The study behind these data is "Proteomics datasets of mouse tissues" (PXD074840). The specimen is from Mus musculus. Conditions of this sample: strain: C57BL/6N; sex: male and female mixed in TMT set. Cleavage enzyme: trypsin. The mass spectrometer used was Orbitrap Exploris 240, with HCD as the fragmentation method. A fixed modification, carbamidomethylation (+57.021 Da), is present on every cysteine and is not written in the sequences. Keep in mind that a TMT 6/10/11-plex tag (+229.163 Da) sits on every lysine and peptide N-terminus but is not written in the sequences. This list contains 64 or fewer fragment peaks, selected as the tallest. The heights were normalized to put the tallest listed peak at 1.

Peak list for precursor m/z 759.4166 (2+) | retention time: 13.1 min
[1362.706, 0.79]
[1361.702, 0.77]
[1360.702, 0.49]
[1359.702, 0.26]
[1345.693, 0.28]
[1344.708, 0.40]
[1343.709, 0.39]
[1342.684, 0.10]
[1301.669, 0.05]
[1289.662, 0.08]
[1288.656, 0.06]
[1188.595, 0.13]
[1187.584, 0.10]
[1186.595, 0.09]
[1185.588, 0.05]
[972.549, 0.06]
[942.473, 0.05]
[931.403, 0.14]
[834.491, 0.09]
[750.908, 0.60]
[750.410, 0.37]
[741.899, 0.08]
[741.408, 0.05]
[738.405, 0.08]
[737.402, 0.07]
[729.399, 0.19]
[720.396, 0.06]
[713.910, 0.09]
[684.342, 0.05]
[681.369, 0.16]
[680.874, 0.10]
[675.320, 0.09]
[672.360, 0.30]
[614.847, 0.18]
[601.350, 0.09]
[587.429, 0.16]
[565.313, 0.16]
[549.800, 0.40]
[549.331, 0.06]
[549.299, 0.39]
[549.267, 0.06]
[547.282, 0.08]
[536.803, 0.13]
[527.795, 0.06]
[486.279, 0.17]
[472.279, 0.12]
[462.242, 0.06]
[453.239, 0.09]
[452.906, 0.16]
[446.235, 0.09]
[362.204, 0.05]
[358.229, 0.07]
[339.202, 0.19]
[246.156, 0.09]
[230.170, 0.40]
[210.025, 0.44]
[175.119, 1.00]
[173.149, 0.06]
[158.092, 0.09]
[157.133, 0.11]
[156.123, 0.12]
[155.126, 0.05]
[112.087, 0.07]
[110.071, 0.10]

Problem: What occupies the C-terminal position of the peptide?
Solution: Arginine [R].

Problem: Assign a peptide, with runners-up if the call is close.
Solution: KSCHTGVDR 99%

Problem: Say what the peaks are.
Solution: y1 at 175.119; y4 at 446.235; y5 at 547.282; y6 at 684.342; y8 at 931.403; b1 at 587.429; b3 at 834.491; b4²⁺ at 486.279; b5²⁺ at 536.803; b6²⁺ at 565.313; b7²⁺ at 614.847; b8 at 1343.709; b8²⁺ at 672.360; y1-NH3 at 158.092; b5-H2O²⁺ at 527.795; prec-H2O²⁺ at 750.410; prec-NH3²⁺ at 750.908; immonium H at 110.071; immonium R-NH3 at 112.087; cleaved tag at 230.170; b8 13C at 1344.708

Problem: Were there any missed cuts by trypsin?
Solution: 1, on the C-terminal side of K1.

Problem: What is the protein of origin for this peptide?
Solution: Serotransferrin (Tf, Q921I1), residues 470 to 478 (not unique: other genes encoding it, 1).